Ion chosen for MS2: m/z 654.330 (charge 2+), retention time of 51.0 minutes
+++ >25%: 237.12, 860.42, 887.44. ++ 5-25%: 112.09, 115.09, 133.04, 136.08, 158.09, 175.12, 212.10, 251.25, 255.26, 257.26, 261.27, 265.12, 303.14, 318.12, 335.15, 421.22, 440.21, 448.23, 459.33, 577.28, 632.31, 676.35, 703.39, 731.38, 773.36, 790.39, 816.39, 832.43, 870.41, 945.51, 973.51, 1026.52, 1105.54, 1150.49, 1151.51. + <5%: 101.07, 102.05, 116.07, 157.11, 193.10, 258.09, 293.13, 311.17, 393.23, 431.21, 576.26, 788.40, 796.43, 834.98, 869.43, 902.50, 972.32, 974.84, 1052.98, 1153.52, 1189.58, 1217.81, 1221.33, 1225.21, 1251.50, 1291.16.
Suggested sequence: TYRPNVELC(+57.02)R (0.99)
Mods: carbamidomethylation on C9
Explained intensity: 73%
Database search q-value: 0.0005
Protein: Tektin (MGAL_10B039022, A0A8B6CY60)
Protein positions: 321-330
Protein's organism: Mytilus galloprovincialis
Neutral mass: 1306.645 Da
Peak assignments:
| m/z | ion |
|---|---|
| 887.44 | y7 |
| 237.12 | a2 |
| 860.42 | b7 |
| 832.43 | a7 |
| 175.12 | y1 |
| 790.39 | y6 |
| 136.08 | immonium Y |
| 632.31 | b5 |
| 318.12 | y2-NH3 |
| 703.39 | a6 |
| 212.10 | int. PN |
| 945.51 | a8 |
| 112.09 | immonium R-NH3 |
| 1026.52 | y8-NH3 |
| 421.22 | b3 |
| 870.41 | y7-NH3 |
| 448.23 | y3 |
| 577.28 | y4 |
| 440.21 | int. PNVE |
| 158.09 | y1-NH3 |
| 973.51 | b8 |
| 676.35 | y5 |
| 731.38 | b6 |
| 335.15 | y2 |
| 133.04 | immonium C(cam) |
| 265.12 | b2 |
| 773.36 | y6-NH3 |
| 311.17 | int. PNV |
| 869.43 | y7-H2O |
| 393.23 | a3 |
| 431.21 | y3-NH3 |
| 1189.58 | y9-NH3 |
| 157.11 | y1-H2O |
| 102.05 | immonium E |

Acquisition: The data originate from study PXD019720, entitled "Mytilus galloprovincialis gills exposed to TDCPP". This sample is of Mytilus galloprovincialis origin. Experimental condition: run type: fraction series; material: gills; mixed conditions: control, solvent control (acetone) and TDCPP 10 µg/L at 7 and 28 days; extract: high pH reversed-phase peptide fraction; fraction: fraction 2. Cleavage enzyme: trypsin. The measurements were made on LTQ Orbitrap Elite.